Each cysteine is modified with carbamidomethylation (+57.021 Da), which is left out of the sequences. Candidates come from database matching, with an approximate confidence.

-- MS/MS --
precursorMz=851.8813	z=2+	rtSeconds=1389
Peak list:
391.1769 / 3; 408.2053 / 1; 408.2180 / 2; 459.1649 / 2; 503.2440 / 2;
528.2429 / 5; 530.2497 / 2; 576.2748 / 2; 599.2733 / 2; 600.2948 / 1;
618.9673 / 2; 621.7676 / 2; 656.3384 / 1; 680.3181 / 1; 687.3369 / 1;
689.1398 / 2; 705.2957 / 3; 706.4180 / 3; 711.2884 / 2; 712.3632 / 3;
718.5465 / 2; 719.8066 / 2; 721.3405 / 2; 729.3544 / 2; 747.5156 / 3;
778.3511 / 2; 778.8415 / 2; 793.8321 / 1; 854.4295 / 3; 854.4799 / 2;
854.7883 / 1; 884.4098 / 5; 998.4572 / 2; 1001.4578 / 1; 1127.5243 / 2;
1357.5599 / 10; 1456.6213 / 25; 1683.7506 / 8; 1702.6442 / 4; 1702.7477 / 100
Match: FVVDDENGDLAHKDE
Certainty: 0.99
Other candidates: none
Modified residues: none
Calculated mass: 1701.7482 Da
Mass error: -0.1 ppm
Explained intensity: 75%
Bonds covered: 11 of 14
Source protein: Beta-barrel assembly machine (BAM) protein BamF (bamF, A0A0H3C6G4)
Protein's organism: Caulobacter vibrioides
Observed mass: 1701.748 Da
Residues the ladder does not order: F1-V2, G8-D9, K13-D14
Assigned peaks: 391.18 -> y3 | 528.24 -> y4 | 576.27 -> b5 | 599.27 -> y5 | 621.77 -> y11^2 | 705.30 -> b6 | 712.36 -> y6 | 719.81 -> y13-H2O^2 | 778.35 -> b14^2 | 884.41 -> y8 | 998.46 -> y9 | 1357.56 -> y12 | 1456.62 -> y13 | 1702.75 -> prec

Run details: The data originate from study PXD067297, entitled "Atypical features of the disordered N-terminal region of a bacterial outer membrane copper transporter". organism=Caulobacter vibrioides NA1000. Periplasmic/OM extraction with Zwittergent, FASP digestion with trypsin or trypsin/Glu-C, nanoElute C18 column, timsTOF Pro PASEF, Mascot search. Sample details: strain: NA1000; medium: PYE. Protease for the digest: trypsin. Spectra were acquired on timsTOF Pro.